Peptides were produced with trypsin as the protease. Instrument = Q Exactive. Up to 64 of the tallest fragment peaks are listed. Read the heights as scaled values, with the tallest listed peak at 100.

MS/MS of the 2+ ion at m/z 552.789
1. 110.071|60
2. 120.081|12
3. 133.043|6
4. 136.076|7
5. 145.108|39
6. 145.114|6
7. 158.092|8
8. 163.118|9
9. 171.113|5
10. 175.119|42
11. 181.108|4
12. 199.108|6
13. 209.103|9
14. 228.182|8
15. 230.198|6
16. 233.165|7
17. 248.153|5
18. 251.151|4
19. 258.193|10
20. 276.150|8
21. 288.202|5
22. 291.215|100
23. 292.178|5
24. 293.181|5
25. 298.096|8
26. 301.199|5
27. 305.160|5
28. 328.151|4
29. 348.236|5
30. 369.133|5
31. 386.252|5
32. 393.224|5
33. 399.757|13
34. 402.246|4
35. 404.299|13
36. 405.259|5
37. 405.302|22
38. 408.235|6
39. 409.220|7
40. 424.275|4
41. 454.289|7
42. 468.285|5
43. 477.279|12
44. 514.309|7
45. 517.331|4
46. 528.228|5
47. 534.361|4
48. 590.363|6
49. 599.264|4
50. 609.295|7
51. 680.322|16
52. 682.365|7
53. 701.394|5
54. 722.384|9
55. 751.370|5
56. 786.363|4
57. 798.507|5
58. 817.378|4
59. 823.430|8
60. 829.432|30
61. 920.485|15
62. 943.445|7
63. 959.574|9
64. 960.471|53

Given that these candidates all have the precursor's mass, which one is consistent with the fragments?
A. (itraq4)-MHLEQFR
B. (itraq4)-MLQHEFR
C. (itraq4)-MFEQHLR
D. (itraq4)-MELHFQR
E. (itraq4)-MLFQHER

C, that is, (itraq4)-MFEQHLR. Tally of matched b and y ions: 3 for A, 3 for B, 7 for C, 3 for D and 3 for E.

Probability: 99%
Ions assigned: 110.071 = H immonium, 120.081 = F immonium, 145.108 = tag ion, 158.092 = y(1)-NH3, 175.119 = y(1), 248.153 = a(1), 276.150 = b(1), 288.202 = y(2), 408.235 = y(3)-NH3, 680.322 = b(4), 682.365 = y(5), 817.378 = b(5), 829.432 = y(6)